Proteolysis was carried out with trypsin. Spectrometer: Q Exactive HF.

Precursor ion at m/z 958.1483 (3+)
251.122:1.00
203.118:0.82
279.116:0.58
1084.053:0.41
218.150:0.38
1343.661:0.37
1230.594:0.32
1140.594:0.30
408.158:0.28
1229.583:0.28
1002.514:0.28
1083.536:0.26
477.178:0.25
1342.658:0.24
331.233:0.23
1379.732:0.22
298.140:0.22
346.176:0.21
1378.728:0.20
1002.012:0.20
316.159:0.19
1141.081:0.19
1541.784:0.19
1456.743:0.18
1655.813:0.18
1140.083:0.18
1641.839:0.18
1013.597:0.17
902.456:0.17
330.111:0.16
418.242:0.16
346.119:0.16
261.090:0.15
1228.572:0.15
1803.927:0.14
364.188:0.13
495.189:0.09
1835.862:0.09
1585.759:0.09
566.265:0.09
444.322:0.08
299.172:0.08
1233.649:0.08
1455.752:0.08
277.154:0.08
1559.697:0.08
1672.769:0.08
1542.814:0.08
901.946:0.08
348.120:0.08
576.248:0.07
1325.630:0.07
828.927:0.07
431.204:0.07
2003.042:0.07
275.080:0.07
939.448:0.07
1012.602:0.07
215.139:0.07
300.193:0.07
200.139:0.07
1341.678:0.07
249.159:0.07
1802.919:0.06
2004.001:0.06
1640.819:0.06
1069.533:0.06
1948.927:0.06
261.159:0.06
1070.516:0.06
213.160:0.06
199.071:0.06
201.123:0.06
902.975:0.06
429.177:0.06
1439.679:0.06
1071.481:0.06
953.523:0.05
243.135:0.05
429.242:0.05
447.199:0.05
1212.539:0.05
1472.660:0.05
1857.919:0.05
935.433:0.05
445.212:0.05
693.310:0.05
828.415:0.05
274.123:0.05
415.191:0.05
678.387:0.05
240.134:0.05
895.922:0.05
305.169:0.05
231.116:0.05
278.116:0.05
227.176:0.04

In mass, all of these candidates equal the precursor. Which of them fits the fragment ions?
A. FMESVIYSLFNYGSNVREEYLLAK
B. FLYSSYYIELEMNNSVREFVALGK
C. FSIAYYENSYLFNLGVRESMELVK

Pick A, FMESVIYSLFNYGSNVREEYLLAK. The b and y ions that match come to 17 for A, 1 for B and 0 for C.

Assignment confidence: firm
What each peak is: [(218.150, "y2"), (331.233, "y3"), (444.322, "y4"), (1378.728, "y12"), (1541.784, "y13"), (1655.813, "y14"), (828.415, "y14^2+"), (1802.919, "y15"), (901.946, "y15^2+"), (2003.042, "y17"), (1002.012, "y17^2+"), (1083.536, "y18^2+"), (1140.083, "y19^2+"), (279.116, "b2"), (408.158, "b3"), (495.189, "b4"), (1070.516, "b9"), (200.139, "y2-H2O"), (201.123, "y2-NH3"), (477.178, "b4-H2O"), (576.248, "b5-H2O"), (251.122, "a2"), (300.193, "int SVI"), (330.111, "int MES-H2O"), (346.176, "int IYS-H2O"), (348.120, "int MES"), (364.188, "int IYS"), (415.191, "int REE"), (1002.514, "y17^2+ 13C"), (1140.594, "y19^2+ 13C"), (1379.732, "y12 13C")]
Probably mixed in: LC(+57.02)GGALLC(+57.02)DQFFITAAR (2+, m/z 956.97): b2 274.123, y4 418.242, y6 678.387, y8 953.523, y10 1228.572